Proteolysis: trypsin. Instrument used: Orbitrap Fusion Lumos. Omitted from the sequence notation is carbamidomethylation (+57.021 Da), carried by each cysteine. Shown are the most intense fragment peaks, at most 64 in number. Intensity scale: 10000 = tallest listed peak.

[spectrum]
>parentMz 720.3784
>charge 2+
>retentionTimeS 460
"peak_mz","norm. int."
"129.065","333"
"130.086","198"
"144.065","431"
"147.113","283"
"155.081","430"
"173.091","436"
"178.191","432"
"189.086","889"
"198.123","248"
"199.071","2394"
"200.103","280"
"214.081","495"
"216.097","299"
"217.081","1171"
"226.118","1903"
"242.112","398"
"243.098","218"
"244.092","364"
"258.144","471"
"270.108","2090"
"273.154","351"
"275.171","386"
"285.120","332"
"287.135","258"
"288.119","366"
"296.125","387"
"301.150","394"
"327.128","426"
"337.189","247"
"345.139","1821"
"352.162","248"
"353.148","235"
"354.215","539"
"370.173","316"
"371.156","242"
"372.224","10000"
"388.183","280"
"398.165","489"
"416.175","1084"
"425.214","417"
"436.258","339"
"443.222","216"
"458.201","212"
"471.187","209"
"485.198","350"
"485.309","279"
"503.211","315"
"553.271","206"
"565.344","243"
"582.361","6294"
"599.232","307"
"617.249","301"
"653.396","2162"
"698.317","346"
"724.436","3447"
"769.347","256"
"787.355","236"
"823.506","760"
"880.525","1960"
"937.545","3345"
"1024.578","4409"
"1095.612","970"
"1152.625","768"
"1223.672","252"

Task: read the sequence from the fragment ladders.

Given a precursor m/z of 720.3784 and a charge of 2+, the neutral mass equals 1438.742 Da.

We read the y series from the C-terminus, starting from water plus a proton (19.018):
y1 147.113: +128.095 = K
y2 275.171: +128.058 = Q
y3 372.224: +97.053 = P
y4 485.309: +113.085 = L/I
y5 582.361: +97.052 = P
y6 653.396: +71.035 = A
y7 724.436: +71.040 = A
y8 823.506: +99.070 = V
y9 880.525: +57.019 = G
y10 937.545: +57.020 = G
y11 1024.578: +87.033 = S
y12 1095.612: +71.034 = A
y13 1152.625: +57.013 = G
y14 1223.672: +71.047 = A
MH+ exceeds the last y ion by 216.08, corresponding to possibly D + T, or E + S

b ions, from the N-terminus, starting at a proton (1.007):
b2 217.081: +216.074 = possibly D + T, or E + S
b3 288.119: +71.038 = A
b4 345.139: +57.020 = G
b5 416.175: +71.036 = A
b6 503.211: +87.036 = S
b ion 617.249: +114.038 = perhaps N, or G + G
b ion 787.355: +170.106 = possibly A + V, or G + L/I

That gives <gap 216.074>AGASGGVAAPLPQK; these steps do not settle the rest. Any L could be I.

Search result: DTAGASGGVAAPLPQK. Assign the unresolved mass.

216.074 Da is DT, whose residues add up to 216.075.
The peptide's calculated mass is 1438.742 Da.

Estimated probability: 0.99
Assigned peaks: int AG at 129.065, y1-17 at 130.086, y1 at 147.113, int TA-18 at 155.081, int TA at 173.091, a2 at 189.086, int PQ-28 at 198.123, b2-18 at 199.071, int AGA at 200.103, int GAS at 216.097, b2 at 217.081, int PQ at 226.118, y2-17 at 258.144, b3-18 at 270.108, y2 at 275.171, int AGAS at 287.135, b3 at 288.119, int TAGA at 301.150, b4-18 at 327.128, b4 at 345.139, y3-18 at 354.215, y3 at 372.224, a5 at 388.183, b5-18 at 398.165, b5 at 416.175, int PLPQ at 436.258, b6-18 at 485.198, y4 at 485.309, b6 at 503.211, y5 at 582.361, b8 at 617.249, y6 at 653.396, b9-18 at 698.317, y7 at 724.436, b10-18 at 769.347, b10 at 787.355, y8 at 823.506, y9 at 880.525, y10 at 937.545, y11 at 1024.578, y12 at 1095.612, y13 at 1152.625, y14 at 1223.672